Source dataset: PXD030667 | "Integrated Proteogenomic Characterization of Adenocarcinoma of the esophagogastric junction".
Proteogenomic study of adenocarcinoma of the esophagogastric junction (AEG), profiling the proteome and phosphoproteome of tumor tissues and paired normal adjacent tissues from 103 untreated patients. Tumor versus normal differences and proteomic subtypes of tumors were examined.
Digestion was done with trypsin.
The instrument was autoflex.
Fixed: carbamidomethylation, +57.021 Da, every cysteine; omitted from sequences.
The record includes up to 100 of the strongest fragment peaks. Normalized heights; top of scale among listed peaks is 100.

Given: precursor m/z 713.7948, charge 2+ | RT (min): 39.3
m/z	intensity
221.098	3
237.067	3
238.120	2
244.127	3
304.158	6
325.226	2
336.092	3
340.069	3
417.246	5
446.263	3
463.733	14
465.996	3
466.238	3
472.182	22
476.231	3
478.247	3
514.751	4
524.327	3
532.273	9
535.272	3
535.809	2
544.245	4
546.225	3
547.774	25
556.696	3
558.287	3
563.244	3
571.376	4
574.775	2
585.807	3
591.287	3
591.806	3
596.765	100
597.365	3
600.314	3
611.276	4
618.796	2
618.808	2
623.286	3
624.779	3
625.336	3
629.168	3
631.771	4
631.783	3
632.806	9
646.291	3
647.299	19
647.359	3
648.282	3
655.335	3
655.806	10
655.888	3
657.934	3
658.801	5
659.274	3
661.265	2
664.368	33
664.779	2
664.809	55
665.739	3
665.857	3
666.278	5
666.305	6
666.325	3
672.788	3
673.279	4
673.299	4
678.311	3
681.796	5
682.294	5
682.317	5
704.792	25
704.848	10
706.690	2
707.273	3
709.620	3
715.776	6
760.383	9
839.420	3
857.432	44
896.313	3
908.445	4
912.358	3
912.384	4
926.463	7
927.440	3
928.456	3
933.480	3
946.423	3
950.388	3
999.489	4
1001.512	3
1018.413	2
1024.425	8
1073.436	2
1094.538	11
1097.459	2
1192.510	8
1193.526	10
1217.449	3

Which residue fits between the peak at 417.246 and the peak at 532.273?
It works out to 115.027, which fits aspartate (D) (residue mass 115.027).

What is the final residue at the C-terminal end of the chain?
Arginine, symbol R.

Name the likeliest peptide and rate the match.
{"M(+15.99)SPAS(+79.97)PIDDIER": "99%"}

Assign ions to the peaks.
304.158 [y2], 417.246 [y3], 532.273 [y4], 647.299 [y5], 760.383 [y6], 857.432 [y7], 1024.425 [y8], 1192.510 [y10], 596.765 [y10^2+], 839.420 [y7-H2O], 926.463 [y8-H3PO4], 463.733 [y8-H3PO4^2+], 1094.538 [y10-H3PO4], 547.774 [y10-H3PO4^2+], 591.287 [y11-H3PO4^2+], 631.771 [y11-NH3^2+], 472.182 [b5-H3PO4], 682.317 [b7-H3PO4], 912.384 [b9-H3PO4], 664.809 [prec-H3PO4^2+], 681.796 [prec-CH4SO^2+], 704.792 [prec-H2O^2+], 336.092 [PAS(+79.97) internal], 682.294 [prec-CH4SO^2+ M+1]

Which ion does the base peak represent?
m/z 596.765 is labelled y10^2+, which refers to the last 10 residues (PASPIDDIER), charge 2+.